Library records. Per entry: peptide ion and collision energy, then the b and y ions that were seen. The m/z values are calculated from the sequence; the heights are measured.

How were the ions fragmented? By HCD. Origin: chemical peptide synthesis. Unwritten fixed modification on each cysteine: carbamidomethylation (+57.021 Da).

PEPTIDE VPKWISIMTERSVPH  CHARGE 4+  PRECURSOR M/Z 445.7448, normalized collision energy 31
[156.0768,100%] [y(1)+]
[197.1284,10%] [b(2)+]
[253.1295,95%] [y(2)+]
[319.4921,3%] [y(8)+++]
[413.2143,28%] [y(7)++]
[439.2299,3%] [y(4)+]
[478.7346,79%] [y(8)++]
[511.3027,12%] [b(4)+]
[528.6169,17%] [y(13)+++]
[535.2766,25%] [y(9)++]
[560.9678,53%] [y(14)+++]
[578.7926,44%] [y(10)++]
[595.3311,9%] [y(5)+]
[635.3347,23%] [y(11)++]
[711.4188,9%] [b(6)+]
[714.8870,10%] [b(12)++]
[724.3737,7%] [y(6)+]
[728.3743,38%] [y(12)++]
[792.4218,11%] [y(13)++]
[825.4213,20%] [y(7)+]
[956.4619,27%] [y(8)+]
[1069.5459,6%] [y(9)+]
[1156.5779,22%] [y(10)+]
[1269.6620,3%] [y(11)+]

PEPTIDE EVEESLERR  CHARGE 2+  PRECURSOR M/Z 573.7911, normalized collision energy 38
[175.1190,100%] [y(1)+]
[229.1183,44%] [b(2)+]
[287.1770,5%] [y(4)++]
[330.6930,48%] [y(5)++]
[331.2201,31%] [y(2)+]
[358.1609,14%] [b(3)+]
[395.2143,43%] [y(6)++]
[459.7356,24%] [y(7)++]
[487.2035,3%] [b(4)+]
[509.2698,46%] [y(8)++]
[573.3467,6%] [y(4)+]
[660.3787,18%] [y(5)+]
[687.3196,2%] [b(6)+]
[789.4213,9%] [y(6)+]
[816.3622,2%] [b(7)+]
[918.4639,18%] [y(7)+]
[972.4633,21%] [b(8)+]
[1017.5323,2%] [y(8)+]

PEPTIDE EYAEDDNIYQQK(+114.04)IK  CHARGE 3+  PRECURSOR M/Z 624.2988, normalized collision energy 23
[147.1128,20%] [y(1)+]
[260.1969,12%] [y(2)+]
[293.1132,7%] [b(2)+]
[379.7296,6%] [y(5)++]
[461.2613,20%] [y(6)++]
[502.3347,13%] [y(3)+]
[574.8248,9%] [y(8)++]
[630.3933,29%] [y(4)+]
[632.3382,14%] [y(9)++]
[689.8517,74%] [y(10)++]
[754.3730,72%] [y(11)++]
[758.4519,44%] [y(5)+]
[789.8915,100%] [y(12)++]
[806.3497,19%] [b(12)++]
[837.2897,8%] [b(7)+]
[921.5153,59%] [y(6)+]

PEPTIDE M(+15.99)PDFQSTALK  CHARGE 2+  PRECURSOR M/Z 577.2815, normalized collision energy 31
[147.1128,84%] [y(1)+]
[245.0954,35%] [b(2)+]
[260.1969,46%] [y(2)+]
[331.2340,36%] [y(3)+]
[360.1224,14%] [b(3)+]
[432.2816,25%] [y(4)+]
[503.7638,88%] [y(9)++]
[507.1908,14%] [b(4)+]
[519.3137,90%] [y(5)+]
[635.2494,9%] [b(5)+]
[647.3723,39%] [y(6)+]
[794.4407,92%] [y(7)+]
[894.3662,10%] [b(8)+]
[909.4677,100%] [y(8)+]
[1006.5204,71%] [y(9)+]

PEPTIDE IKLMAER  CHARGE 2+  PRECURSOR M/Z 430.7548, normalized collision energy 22
[175.1190,2%] [y(1)+]
[242.1863,22%] [b(2)+]
[355.2704,6%] [b(3)+]
[374.2127,34%] [y(6)++]
[375.1987,6%] [y(3)+]
[506.2391,22%] [y(4)+]
[619.3232,100%] [y(5)+]
[747.4182,7%] [y(6)+]

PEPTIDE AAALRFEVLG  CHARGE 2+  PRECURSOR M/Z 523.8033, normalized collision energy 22
[143.0815,5%] [b(2)+]
[189.1234,36%] [y(2)+]
[214.1186,4%] [b(3)+]
[288.1918,5%] [y(3)+]
[327.2027,1%] [b(4)+]
[380.2110,4%] [b(7)++]
[429.7452,37%] [b(8)++]
[452.7662,3%] [y(8)++]
[483.3038,2%] [b(5)+]
[486.2873,45%] [b(9)++]
[630.3722,1%] [b(6)+]
[720.4039,4%] [y(6)+]
[759.4148,14%] [b(7)+]
[833.4880,3%] [y(7)+]
[858.4832,100%] [b(8)+]
[904.5251,10%] [y(8)+]

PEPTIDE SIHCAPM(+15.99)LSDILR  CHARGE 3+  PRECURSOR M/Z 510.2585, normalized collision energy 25
[175.1190,5%] [y(1)+]
[201.1234,5%] [b(2)+]
[288.2030,6%] [y(2)+]
[302.1767,6%] [y(5)++]
[333.6550,52%] [b(6)++]
[338.1823,6%] [b(3)+]
[358.7187,5%] [y(6)++]
[401.2871,19%] [y(3)+]
[407.1727,79%] [b(7)++]
[463.7148,24%] [b(8)++]
[480.7628,37%] [y(8)++]
[498.2129,5%] [b(4)+]
[507.2308,12%] [b(9)++]
[516.3140,47%] [y(4)+]
[564.7443,5%] [b(10)++]
[569.2501,30%] [b(5)+]
[603.3461,100%] [y(5)+]
[664.8261,8%] [y(11)++]
[716.4301,64%] [y(6)+]
[813.3382,37%] [b(7)+]
[863.4655,9%] [y(7)+]
[926.4222,6%] [b(8)+]

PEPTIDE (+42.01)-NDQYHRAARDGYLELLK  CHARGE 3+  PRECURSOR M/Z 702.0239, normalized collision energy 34
[147.1128,35%] [y(1)+]
[260.1969,15%] [y(2)+]
[272.0877,2%] [b(2)+]
[373.2809,5%] [y(3)+]
[400.1463,3%] [b(3)+]
[577.7761,3%] [b(9)++]
[624.8510,1%] [y(11)++]
[635.2896,24%] [b(10)++]
[700.2686,1%] [b(5)+]
[745.3320,11%] [b(12)++]
[801.8740,13%] [b(13)++]
[835.4924,3%] [y(7)+]
[856.3696,1%] [b(6)+]
[866.3953,100%] [b(14)++]
[922.9374,39%] [b(15)++]
[979.4794,18%] [b(16)++]

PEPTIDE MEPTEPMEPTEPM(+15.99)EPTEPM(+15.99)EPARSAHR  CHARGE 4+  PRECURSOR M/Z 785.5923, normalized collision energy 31
[175.1190,12%] [y(1)+]
[261.0904,16%] [b(2)+]
[358.1431,20%] [b(3)+]
[397.7226,5%] [y(7)++]
[459.1908,4%] [b(4)+]
[498.9088,13%] [y(13)+++]
[584.2880,22%] [y(10)++]
[588.2334,16%] [b(5)+]
[623.2857,73%] [y(16)+++]
[648.8093,3%] [y(11)++]
[685.2861,29%] [b(6)+]
[699.3331,10%] [y(12)++]
[732.3334,25%] [y(19)+++]
[747.8596,100%] [y(13)++]
[794.4380,3%] [y(7)+]
[812.3808,28%] [y(14)++]
[816.3267,5%] [b(7)+]
[851.3787,7%] [y(22)+++]
[885.8985,7%] [y(15)++]
[934.4249,31%] [y(16)++]
[945.3692,14%] [b(8)+]
[998.9462,4%] [y(17)++]
[1049.4701,2%] [y(18)++]
[1097.9965,5%] [y(19)++]
[1272.5122,5%] [b(11)+]